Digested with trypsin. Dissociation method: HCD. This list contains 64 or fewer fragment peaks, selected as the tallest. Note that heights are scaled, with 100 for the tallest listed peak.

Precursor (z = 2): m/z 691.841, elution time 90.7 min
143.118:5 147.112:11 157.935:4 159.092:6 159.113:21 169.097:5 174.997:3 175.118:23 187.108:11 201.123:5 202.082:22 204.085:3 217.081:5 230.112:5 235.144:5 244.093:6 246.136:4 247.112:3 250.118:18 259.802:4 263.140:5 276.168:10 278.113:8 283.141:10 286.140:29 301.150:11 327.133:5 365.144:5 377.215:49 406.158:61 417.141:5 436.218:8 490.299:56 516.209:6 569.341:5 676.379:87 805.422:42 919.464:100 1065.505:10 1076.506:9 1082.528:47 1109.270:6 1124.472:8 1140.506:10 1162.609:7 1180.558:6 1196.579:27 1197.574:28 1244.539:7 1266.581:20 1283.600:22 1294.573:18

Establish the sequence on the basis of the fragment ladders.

The 2+ precursor at m/z 691.841 corresponds to a neutral mass of 1381.667 Da.

Here is the y series, read from the C-terminus and starting from water plus a proton (19.018):
y1 175.118: +156.100 = R
y2 276.168: +101.050 = T
y3 377.215: +101.047 = T
y4 490.299: +113.084 = L/I
y5 676.379: +186.080 = W
y6 805.422: +129.043 = E
y7 919.464: +114.042 = N
y8 1082.528: +163.064 = Y
y9 1196.579: +114.051 = N
y10 1283.600: +87.021 = S
Last y ion to whole peptide (MH+): 99.07 = V

b ions: N-terminus first, starting mass one proton (1.007):
b2 187.108: +186.101 = maybe S + V; order not shown
b3 301.150: +114.042 = N

The assignment is VSNYNEWITTR, and calculation gives its mass as 1381.663 Da. The ladders do not distinguish L from I.

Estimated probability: 99%
Explained peaks: 159.092: immonium W, 159.113: a2, 169.097: b2-H2O, 175.118: y1, 187.108: b2, 202.082: int(SN), 244.093: int(NE), 250.118: int(NY-CO), 276.168: y2, 278.113: int(NY), 283.141: b3-H2O, 301.150: b3, 365.144: int(SNY), 377.215: y3, 490.299: y4, 676.379: y5, 805.422: y6, 919.464: y7, 1065.505: y8-NH3, 1082.528: y8, 1196.579: y9, 1197.574: y9 iso1, 1266.581: y10-NH3, 1283.600: y10